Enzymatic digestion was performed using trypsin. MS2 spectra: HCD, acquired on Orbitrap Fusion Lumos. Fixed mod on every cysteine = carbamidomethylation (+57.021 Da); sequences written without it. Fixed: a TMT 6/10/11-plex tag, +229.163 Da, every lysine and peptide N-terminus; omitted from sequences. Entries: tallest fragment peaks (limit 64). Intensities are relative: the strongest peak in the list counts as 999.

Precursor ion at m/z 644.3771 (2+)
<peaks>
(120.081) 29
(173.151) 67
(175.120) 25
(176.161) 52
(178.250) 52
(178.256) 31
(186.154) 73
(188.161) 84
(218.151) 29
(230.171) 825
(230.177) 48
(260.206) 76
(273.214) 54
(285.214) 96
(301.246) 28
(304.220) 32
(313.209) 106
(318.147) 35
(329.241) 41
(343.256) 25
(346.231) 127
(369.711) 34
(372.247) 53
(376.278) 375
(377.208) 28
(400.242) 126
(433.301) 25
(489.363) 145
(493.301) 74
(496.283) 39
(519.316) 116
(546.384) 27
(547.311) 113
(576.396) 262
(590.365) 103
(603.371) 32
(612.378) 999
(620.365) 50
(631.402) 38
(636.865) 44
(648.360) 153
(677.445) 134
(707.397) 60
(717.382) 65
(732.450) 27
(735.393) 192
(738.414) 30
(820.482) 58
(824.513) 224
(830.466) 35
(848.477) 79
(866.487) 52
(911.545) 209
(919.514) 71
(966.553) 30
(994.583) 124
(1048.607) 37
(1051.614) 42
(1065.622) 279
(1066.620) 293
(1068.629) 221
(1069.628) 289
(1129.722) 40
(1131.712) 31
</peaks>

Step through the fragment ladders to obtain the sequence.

In neutral form, the 2+ precursor at m/z 644.3771 has a mass of 1286.740 Da.

y series from the C-terminal end, starting value H2O + H+ (19.018):
y1 376.278: +357.260 = K(+229.16)
y2 489.363: +113.085 = L/I
y3 576.396: +87.033 = S
y4 677.445: +101.049 = T
y5 824.513: +147.068 = F
y6 911.545: +87.032 = S
The whole peptide (MH+) lies 376.20 above the last y ion, matching M(+15.99) with the terminal +229.16

The matching sequence is M(+15.99)SFTSIK, which has a calculated mass of 1286.731 Da. These steps cannot tell L from I.

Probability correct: 0.99
Peak annotations: y1 = 376.278, y2 = 489.363, y3 = 576.396, y4 = 677.445, y5 = 824.513, y6 = 911.545, b1 = 377.208, b2-CH4SO = 400.242, b3-CH4SO = 547.311, b4-CH4SO = 648.360, b5-CH4SO = 735.393, b6-CH4SO = 848.477, precursor-CH4SO(2+) = 612.378, immonium F = 120.081, tag ion = 230.171